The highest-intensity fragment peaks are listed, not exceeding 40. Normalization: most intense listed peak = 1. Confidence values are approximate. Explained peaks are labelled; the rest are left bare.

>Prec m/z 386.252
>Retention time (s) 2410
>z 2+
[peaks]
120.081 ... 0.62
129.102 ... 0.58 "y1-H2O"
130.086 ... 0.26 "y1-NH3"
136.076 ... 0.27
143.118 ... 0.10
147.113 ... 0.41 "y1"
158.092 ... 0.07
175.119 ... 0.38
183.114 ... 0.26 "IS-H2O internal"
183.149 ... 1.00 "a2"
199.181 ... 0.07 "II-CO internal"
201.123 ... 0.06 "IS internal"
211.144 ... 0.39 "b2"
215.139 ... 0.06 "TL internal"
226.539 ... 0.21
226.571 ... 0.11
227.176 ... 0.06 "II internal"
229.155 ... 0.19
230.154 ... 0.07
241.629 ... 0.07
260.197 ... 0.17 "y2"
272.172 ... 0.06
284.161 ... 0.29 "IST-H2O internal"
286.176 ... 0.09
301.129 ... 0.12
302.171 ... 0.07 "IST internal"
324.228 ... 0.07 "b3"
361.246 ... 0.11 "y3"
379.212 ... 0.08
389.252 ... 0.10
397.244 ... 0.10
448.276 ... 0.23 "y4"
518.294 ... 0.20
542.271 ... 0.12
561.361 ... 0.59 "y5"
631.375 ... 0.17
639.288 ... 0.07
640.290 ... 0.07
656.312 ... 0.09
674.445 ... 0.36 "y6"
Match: PIISTLK - 0.99
Modifications: none; Chemical formula: C36H66N8O10; Monoisotopic mass: 770.4902 Da; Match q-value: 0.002; Organism: Fervidobacterium changbaicum; Peptide ends: one end was not made by the enzyme; Order taken from the database: none

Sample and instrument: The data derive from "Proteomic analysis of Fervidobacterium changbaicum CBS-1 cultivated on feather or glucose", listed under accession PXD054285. Sample origin: Fervidobacterium changbaicum. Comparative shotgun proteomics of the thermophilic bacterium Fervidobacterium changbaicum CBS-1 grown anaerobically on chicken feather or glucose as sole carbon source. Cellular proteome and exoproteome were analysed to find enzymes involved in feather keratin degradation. Sample conditions: strain: CBS-1; genome: CP026721. Digestion was done with trypsin. Note that the instrument was Orbitrap Exploris 480.